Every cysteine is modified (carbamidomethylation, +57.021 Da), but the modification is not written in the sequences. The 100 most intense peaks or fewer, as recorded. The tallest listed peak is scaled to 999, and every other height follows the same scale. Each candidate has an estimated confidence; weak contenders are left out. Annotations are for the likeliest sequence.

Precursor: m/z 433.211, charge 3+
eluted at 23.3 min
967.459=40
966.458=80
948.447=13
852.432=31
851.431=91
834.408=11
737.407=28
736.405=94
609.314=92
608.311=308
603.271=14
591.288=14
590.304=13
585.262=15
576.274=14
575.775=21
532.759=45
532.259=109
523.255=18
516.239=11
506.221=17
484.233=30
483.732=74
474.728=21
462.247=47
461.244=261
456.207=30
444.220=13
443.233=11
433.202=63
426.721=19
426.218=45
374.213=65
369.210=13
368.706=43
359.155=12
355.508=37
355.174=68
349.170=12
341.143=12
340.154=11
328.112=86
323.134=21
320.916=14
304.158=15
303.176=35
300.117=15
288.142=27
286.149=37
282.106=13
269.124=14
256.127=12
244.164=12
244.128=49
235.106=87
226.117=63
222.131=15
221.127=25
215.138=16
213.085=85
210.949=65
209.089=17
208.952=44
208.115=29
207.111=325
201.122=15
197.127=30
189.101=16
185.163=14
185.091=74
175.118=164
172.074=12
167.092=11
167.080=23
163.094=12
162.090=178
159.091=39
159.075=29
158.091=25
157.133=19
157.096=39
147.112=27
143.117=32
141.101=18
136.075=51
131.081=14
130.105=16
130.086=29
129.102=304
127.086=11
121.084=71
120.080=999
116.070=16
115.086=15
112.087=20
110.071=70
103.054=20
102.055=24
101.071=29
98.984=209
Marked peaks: 120.080 is imm(F) | 207.111 is a2 | 608.311 is y5 | 461.244 is y4 | 175.118 is y1 | 532.259 is y9++ | 736.405 is y6 | 609.314 is y5 isotope | 851.431 is y7 | 235.106 is b2 | 328.112 is internal-PDD | 213.085 is internal-PD | 966.458 is y8 | 185.091 is internal-SP | 483.732 is y8++ | 121.084 is imm(F) isotope | 355.174 is y9+++ | 374.213 is y3 | 244.128 is internal-DK | 462.247 is y4 isotope | 426.218 is y7++ | 532.759 is y9++ isotope | 368.706 is y6++ | 967.459 is y8 isotope | 157.096 is internal-SP-CO | 286.149 is y2-NH3 | 355.508 is y9+++ isotope | 303.176 is y2 | 852.432 is y7 isotope | 456.207 is internal-PDDK | 484.233 is y8++ isotope | 101.071 is imm(Q) | 159.075 is internal-SA | 208.115 is a2 isotope | 737.407 is y6 isotope | 158.091 is y1-NH3 | 167.080 is internal-SP-H2O | 575.775 is y10++ | 474.728 is y8-H2O++ | 112.087 is imm(R-NH3) | 426.721 is y7++ isotope | 523.255 is y9-H2O++ | 506.221 is internal-DDKF | 300.117 is internal-SPD | 591.288 is y5-NH3 | 603.271 is internal-PDDKF | 131.081 is internal-SA-CO | 576.274 is y10++ isotope | 282.106 is internal-SPD-H2O | 369.210 is y6++ isotope | 444.220 is y4-NH3 | 948.447 is y8-H2O | 590.304 is y5-H2O | 359.155 is internal-DDK | 834.408 is y7-NH3 | 443.233 is y4-H2O
Best hit: FSPDDKFSAQR, confident
PTMs: none | Molecular formula: C57H84N16O19 | Bond coverage: 10 of 10 | Protein: Nucleolar protein 10 (PTTT1_LOCUS1571, A0A8J9X0P8) | Measured neutral mass: 1296.611 Da | Residues the ladder does not order: none

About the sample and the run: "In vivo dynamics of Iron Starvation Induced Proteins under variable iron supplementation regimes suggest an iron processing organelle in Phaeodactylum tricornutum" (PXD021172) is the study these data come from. Source organism: Phaeodactylum tricornutum. Sample conditions: material: cells. Digest: trypsin. The instrument was Q Exactive Plus.